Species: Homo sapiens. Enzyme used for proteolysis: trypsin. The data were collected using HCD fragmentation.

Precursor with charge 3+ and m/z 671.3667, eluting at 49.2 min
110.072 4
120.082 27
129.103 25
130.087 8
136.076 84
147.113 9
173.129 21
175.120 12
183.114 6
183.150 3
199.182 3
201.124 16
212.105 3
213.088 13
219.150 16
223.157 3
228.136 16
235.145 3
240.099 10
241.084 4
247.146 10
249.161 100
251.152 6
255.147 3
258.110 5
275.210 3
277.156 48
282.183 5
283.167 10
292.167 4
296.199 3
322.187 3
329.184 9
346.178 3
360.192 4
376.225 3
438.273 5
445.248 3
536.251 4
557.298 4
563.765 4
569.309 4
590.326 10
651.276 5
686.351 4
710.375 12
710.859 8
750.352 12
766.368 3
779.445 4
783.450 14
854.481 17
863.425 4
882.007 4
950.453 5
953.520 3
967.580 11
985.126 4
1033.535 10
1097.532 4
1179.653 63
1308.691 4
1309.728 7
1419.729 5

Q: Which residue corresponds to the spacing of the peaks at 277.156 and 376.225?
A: A difference of 99.069 is observed; it matches valine (V), residue mass 99.068.

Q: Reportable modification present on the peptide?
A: None.

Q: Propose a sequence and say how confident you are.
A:
1. LYVTVQEPDLAITMYKK (99%)

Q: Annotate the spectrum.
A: {"y1-H2O": 129.103, "y1-NH3": 130.087, "imm(Y)": 136.076, "y1": 147.113, "int. VT-CO": 173.129, "int. VT-H2O": 183.114, "int. VT": 201.124, "int. PD": 213.088, "int. VQ": 228.136, "int. QE-H2O": 240.099, "a2": 249.161, "int. QE": 258.110, "y2": 275.210, "b2": 277.156, "int. YK": 292.167, "int. TVQ": 329.184, "b3": 376.225, "y3": 438.273, "y4": 569.309, "y10^2+": 590.326, "y12-NH3^2+": 710.375, "y6": 783.450, "y7": 854.481, "y8": 967.580, "y10": 1179.653, "y11": 1308.691, "y12-NH3": 1419.729}

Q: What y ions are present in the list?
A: y1, y2, y3, y4, y6, y7, y8, y10 and y11.

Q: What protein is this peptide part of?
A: Intraflagellar transport protein 172 homolog (IFT172, Q9UG01), residues 993 to 1009.